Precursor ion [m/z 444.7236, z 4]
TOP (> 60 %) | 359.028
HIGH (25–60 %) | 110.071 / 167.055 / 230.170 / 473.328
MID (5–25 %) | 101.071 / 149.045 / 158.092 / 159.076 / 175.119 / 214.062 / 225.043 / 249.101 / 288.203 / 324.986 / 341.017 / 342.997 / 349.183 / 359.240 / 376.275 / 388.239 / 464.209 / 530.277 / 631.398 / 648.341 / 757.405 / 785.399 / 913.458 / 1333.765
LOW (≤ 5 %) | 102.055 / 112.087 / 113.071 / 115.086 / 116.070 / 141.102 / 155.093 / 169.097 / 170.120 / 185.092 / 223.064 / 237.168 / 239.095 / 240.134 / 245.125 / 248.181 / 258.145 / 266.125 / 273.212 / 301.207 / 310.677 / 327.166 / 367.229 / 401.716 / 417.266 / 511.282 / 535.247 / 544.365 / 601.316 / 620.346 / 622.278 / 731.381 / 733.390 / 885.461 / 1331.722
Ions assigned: 175.119: y1; 349.183: y3; 464.209: y4; 535.247: y5; 622.278: y6; 367.229: b1; 511.282: b3; 648.341: b4; 785.399: b5; 913.458: b6; 158.092: y1-NH3; 245.125: y2-NH3; 620.346: a4; 757.405: a5; 885.461: a6; 101.071: immonium Q; 110.071: immonium H; 112.087: immonium R-NH3; 230.170: tag ion
Candidates, best first:
- [TMT6plex]-HGSHHQLQSADSSR	firm, 99%
Calculated monoisotopic mass: 1774.8662 Da | Cleavages seen: 10 of 13 | Organism: Homo sapiens | Precursor neutral mass: 1774.865 Da | Order not fixed by the main ion series: G2-S3, L7-Q8

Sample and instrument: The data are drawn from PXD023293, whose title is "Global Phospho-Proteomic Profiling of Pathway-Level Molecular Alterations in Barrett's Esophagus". The sample derives from Homo sapiens. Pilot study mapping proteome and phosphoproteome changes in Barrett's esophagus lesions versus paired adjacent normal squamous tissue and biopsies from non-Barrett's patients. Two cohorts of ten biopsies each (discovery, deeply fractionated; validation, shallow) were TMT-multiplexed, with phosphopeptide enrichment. Sample conditions: material: esophageal biopsy; multiplexed: Barrett's esophagus, paired adjacent normal and non-Barrett's control biopsies. enzyme=trypsin. What were the spectra measured on? Q Exactive HF-X. Where isotope peaks gave a fragment's charge, it was converted to its singly charged m/z.